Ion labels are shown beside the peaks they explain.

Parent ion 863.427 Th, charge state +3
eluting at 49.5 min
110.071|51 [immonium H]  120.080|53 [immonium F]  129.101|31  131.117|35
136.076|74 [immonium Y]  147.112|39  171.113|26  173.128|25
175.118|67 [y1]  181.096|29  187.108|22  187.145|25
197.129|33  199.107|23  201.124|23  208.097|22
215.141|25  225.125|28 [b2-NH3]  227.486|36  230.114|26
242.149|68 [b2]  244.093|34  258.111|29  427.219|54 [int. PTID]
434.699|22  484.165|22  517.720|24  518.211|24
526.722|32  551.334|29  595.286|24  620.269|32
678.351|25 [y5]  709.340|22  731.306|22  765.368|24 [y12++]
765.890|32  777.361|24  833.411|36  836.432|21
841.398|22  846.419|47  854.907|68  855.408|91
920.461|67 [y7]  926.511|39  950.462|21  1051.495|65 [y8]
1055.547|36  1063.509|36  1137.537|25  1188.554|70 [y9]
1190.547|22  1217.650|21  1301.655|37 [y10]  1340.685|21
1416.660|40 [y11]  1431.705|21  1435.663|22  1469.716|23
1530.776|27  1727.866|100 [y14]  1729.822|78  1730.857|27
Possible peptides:
- IQGGYENVPTIDIHMNQINFER (prob. 90%)
Modified residues: none; Molecular formula: C113H174N32O36S; Backbone bonds with an ion: 10 of 21; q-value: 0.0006; Protein's organism: Bos taurus; Residues whose order the peaks leave open: I1-Q2, G3-V8, P9-T10, N16-Q17, I18-E21

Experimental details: Derived from Bos taurus. The enzyme used for digestion was trypsin. Spectra from Q Exactive HF, fragmentation method HCD.